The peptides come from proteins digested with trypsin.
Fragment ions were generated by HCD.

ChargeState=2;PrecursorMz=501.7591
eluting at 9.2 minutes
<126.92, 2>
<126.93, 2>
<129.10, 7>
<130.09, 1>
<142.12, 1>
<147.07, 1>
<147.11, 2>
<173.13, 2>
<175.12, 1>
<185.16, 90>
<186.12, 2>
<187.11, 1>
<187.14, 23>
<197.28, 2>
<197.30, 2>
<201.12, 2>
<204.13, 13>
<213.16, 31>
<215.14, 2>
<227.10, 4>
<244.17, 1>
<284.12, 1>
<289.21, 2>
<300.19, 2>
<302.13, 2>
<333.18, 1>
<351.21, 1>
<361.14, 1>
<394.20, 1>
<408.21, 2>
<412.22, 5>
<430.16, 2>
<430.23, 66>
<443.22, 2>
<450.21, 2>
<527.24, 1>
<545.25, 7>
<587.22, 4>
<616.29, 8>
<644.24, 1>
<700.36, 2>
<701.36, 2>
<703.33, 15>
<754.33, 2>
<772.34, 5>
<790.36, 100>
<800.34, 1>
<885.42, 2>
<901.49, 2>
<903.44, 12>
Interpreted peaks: 147.11 y1 +K, 204.13 y2 +G, 333.18 y3 +E, 430.23 y4 +P, 545.25 y5 +D, 616.29 y6 +A, 703.33 y7 +S, 790.36 y8 +S, 903.44 y9 +L, 213.16 b2 +VL, 300.19 b3 +S, 129.10 y1-H2O, 130.09 y1-NH3, 186.12 y2-H2O, 187.11 y2-NH3, 412.22 y4-H2O, 527.24 y5-H2O, 772.34 y8-H2O, 443.22 y9-H2O 2+, 185.16 a2, 173.13 internal LS-CO, 201.12 internal LS, 227.10 internal PE, 284.12 internal ADP, 361.14 internal SSAD
Top candidate: VLSSADPEGK (prob. 0.99)
Mass error: +0.7 ppm
Backbone bonds with an ion: 9 of 9
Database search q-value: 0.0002
Order taken from the database: none